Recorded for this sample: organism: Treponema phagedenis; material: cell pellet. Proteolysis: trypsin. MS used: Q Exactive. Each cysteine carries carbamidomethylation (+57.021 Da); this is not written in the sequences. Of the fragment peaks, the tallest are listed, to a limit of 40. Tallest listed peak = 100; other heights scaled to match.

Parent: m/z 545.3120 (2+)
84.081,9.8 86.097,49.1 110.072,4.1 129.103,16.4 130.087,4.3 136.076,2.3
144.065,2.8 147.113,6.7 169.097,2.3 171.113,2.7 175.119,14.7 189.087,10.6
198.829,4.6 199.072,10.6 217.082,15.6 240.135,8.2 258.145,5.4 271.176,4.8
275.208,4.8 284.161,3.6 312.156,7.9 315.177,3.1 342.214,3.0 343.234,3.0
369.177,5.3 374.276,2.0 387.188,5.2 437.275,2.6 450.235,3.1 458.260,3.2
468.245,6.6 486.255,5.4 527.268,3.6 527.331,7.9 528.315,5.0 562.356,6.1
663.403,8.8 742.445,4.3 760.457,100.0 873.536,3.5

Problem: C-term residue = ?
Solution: Lysine, i.e. K.

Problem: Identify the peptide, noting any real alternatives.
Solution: DTLPTSTVKK
Match confidence: 99%

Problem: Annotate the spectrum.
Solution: 84.081: imm(K-NH3), 86.097: imm(L/I), 129.103: y1-H2O, 130.087: y1-NH3, 147.113: y1, 189.087: a2, 199.072: b2-H2O, 217.082: b2, 275.208: y2, 312.156: b3-H2O, 374.276: y3, 387.188: internal PTST, 437.275: y8++, 486.255: internal PTSTV, 562.356: y5, 663.403: y6, 742.445: y7-H2O, 760.457: y7, 873.536: y8

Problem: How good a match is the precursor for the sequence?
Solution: Theoretical m/z 545.3111; mass error +1.6 ppm.